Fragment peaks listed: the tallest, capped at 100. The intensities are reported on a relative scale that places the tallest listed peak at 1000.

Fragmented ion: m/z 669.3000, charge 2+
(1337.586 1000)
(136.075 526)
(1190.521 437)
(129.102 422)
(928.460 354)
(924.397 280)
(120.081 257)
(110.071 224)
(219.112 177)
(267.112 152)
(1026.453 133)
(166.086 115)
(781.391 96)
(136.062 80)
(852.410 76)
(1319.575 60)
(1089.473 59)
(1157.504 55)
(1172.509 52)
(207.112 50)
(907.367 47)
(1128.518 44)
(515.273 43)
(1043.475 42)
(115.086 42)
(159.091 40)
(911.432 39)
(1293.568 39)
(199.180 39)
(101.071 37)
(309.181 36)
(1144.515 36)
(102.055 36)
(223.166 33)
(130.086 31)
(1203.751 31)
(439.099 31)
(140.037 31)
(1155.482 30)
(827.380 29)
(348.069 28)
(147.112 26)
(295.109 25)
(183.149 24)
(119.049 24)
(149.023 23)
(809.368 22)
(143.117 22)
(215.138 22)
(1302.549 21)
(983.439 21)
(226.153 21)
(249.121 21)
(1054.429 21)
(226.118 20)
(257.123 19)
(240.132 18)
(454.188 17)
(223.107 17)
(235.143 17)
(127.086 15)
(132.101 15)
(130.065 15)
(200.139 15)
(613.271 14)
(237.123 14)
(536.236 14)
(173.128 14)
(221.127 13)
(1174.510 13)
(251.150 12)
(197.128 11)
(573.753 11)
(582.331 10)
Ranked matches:
- YMDSRRDFTF, very strong
Mods: none
Chemical formula: C59H84N16O18S
Calculated monoisotopic mass: 1336.5870 Da
Mass error: -1.2 ppm
Bonds covered: 7 of 9
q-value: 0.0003
Source protein: Lysosomal alpha-glucosidase (GAA, P10253)
Location: 407-416
Organism: Homo sapiens
Observed mass: 1336.585 Da
Stretches of unproven order: S4-R6
Peaks accounted for:
120.081 → Imm-F
136.075 → Imm-Y
166.086 → y1
249.121 → y2-18
267.112 → a2
295.109 → b2
454.188 → b7-17^2
536.236 → b8^2
809.368 → b6
907.367 → b7-17
911.432 → y7-17
924.397 → b7
928.460 → y7
1026.453 → y8-17
1043.475 → y8
1054.429 → b8-17
1144.515 → a9
1155.482 → b9-17
1157.504 → y9-17
1172.509 → b9
1174.510 → y9
1337.586 → prec

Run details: Origin (species): Homo sapiens. Prep note: protease digestion skipped. Acquisition was done on Q Exactive.